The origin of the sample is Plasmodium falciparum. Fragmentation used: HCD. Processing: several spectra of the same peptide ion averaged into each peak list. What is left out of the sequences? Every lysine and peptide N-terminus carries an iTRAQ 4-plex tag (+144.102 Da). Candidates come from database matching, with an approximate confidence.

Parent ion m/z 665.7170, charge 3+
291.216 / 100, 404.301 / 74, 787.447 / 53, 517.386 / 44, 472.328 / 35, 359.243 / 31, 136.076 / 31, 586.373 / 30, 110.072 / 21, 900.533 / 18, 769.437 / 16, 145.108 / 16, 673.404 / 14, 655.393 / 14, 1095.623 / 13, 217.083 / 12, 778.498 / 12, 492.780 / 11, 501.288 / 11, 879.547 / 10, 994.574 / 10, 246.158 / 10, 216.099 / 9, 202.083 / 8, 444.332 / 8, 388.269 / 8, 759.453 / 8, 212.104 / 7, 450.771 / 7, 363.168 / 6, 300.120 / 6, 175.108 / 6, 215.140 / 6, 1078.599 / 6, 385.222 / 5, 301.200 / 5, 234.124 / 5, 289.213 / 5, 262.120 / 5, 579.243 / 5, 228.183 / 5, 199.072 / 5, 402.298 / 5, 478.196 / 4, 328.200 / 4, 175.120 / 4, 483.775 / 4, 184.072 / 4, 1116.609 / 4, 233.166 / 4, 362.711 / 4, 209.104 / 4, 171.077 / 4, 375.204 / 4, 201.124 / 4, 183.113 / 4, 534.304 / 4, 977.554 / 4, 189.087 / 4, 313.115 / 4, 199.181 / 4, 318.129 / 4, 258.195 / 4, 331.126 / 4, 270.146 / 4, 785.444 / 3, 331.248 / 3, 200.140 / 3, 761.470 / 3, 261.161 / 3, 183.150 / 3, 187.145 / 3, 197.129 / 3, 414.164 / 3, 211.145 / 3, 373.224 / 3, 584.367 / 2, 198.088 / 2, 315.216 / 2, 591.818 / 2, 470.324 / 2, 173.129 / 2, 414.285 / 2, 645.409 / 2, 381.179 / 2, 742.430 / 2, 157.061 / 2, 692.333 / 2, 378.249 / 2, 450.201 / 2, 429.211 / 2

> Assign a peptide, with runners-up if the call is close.
TIINSNITDTNFLIK
Estimated confidence: high, 99%

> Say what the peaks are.
| m/z | ion |
|---|---|
| 145.11 | cleaved tag |
| 184.07 | internal NS-H2O |
| 187.15 | internal IT-CO |
| 189.09 | internal TD-CO |
| 197.13 | internal IT-H2O |
| 198.09 | internal TN-H2O |
| 199.07 | internal TD-H2O |
| 202.08 | internal NS |
| 215.14 | internal IT |
| 216.10 | internal TN |
| 217.08 | internal TD |
| 233.17 | internal FL-CO |
| 234.12 | internal NF-CO |
| 246.16 | b1 |
| 261.16 | internal FL |
| 262.12 | internal NF |
| 291.22 | y1 |
| 300.12 | internal TDT-H2O |
| 313.12 | internal DTN-H2O |
| 318.13 | internal TDT |
| 331.13 | internal DTN |
| 331.25 | a2 |
| 359.24 | b2 |
| 363.17 | internal TNF |
| 375.20 | internal NFL |
| 404.30 | y2 |
| 429.21 | internal INSN |
| 444.33 | a3 |
| 472.33 | b3 |
| 478.20 | internal DTNF |
| 517.39 | y3 |
| 586.37 | b4 |
| 645.41 | a5 |
| 655.39 | b5-H2O |
| 673.40 | b5 |
| 759.45 | a6 |
| 761.47 | y5-NH3 |
| 769.44 | b6-H2O |
| 778.50 | y5 |
| 787.45 | b6 |
| 879.55 | y6 |
| 900.53 | b7 |
| 977.55 | y7-NH3 |
| 994.57 | y7 |
| 1078.60 | y8-NH3 |
| 1095.62 | y8 |
| 1116.61 | b9 |

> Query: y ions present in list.
y1, y2, y3, y5, y6, y7 and y8.

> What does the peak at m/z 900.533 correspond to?
The m/z 900.533 peak is b7, meaning the first 7 residues (TIINSNI), charge 1+.